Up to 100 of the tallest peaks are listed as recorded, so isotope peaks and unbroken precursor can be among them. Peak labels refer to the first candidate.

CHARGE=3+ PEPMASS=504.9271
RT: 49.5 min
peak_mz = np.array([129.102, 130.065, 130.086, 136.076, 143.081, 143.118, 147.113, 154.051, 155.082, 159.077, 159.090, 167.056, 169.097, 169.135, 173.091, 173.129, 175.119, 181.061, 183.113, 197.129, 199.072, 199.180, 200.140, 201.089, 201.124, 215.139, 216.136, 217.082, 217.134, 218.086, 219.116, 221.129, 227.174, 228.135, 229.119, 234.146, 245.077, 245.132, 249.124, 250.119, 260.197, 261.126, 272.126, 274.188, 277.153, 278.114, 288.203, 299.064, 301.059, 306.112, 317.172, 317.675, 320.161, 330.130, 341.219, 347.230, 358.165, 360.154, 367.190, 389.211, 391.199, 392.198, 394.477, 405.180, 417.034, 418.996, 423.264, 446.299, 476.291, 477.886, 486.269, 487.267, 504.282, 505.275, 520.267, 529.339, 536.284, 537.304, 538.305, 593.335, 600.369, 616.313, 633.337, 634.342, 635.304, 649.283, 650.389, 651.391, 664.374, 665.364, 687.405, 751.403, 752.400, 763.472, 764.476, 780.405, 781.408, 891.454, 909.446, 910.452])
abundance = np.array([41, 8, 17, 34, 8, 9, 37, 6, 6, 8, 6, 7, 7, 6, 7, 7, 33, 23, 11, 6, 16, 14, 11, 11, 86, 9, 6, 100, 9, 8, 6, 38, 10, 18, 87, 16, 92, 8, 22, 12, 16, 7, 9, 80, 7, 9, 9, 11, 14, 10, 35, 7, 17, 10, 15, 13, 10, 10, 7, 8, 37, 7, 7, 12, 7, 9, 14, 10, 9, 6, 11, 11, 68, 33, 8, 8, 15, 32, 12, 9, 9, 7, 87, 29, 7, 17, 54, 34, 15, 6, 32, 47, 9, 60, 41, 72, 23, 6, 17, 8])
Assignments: 147.11 y1 +K | 234.15 y2 +S | 347.23 y3 +L | 446.30 y4 +V | 593.34 y5 +M(ox) | 664.37 y6 +A | 751.40 y7 +S | 249.12 b2 +TF | 320.16 b3 +A | 391.20 b4 +A | 649.28 b6 +EE | 129.10 y1-18 | 130.09 y1-17 | 216.14 y2-18 | 215.14 y4-17^2 | 529.34 y5-64 | 600.37 y6-64 | 687.41 y7-64 | 221.13 a2 | 752.40 y7 M+1
Hits:
1. TFAAEEISAM(ox)VLSK (prob. 99%)
Monoisotopic mass: 1511.7541 Da
Error: +3.5 ppm
Bond coverage: 11 of 13
Observed mass: 1511.759 Da

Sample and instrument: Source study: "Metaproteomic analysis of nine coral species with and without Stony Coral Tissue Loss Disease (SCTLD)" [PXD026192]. Peptides were generated by digestion with trypsin. Acquisition was done on Orbitrap Fusion Lumos.